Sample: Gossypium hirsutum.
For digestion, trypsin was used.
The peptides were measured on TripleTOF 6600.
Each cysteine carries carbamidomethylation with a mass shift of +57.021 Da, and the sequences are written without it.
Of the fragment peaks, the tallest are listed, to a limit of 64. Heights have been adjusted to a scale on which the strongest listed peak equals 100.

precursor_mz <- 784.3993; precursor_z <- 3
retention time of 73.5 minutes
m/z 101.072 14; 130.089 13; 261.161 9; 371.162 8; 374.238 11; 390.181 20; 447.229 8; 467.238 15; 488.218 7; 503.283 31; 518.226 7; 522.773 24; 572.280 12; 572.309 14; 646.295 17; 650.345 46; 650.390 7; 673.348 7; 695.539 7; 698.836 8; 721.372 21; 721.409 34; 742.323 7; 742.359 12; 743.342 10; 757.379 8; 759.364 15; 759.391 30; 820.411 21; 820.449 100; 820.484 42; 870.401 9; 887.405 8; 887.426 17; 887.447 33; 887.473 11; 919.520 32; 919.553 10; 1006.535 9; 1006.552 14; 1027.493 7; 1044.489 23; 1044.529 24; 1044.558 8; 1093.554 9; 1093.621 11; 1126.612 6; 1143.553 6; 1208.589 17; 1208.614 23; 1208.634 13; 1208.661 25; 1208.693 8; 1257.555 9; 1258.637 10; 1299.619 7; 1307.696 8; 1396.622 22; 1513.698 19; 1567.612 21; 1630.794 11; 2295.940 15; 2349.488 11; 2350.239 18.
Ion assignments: {"374.24": "y3", "503.28": "y4", "650.35": "y5", "820.45": "y7", "919.52": "y8", "1006.55": "y9", "1208.61": "y11", "1307.70": "y12", "390.18": "b3", "518.23": "b4", "646.30": "b5", "759.39": "b6", "1044.53": "b8", "522.77": "b8++", "572.31": "b9++", "1258.64": "b10", "1630.79": "b14", "742.36": "b6-NH3", "1027.49": "b8-NH3", "757.38": "b13-H2O++", "101.07": "imm Q"}
Best candidate: NFQQQLREVDSSVVAFEINK [90%]
Modified residues: none; Formula: C103H163N29O34; Matched intensity: 44%; Cleavages seen: 14 of 19; Neutral mass: 2350.176 Da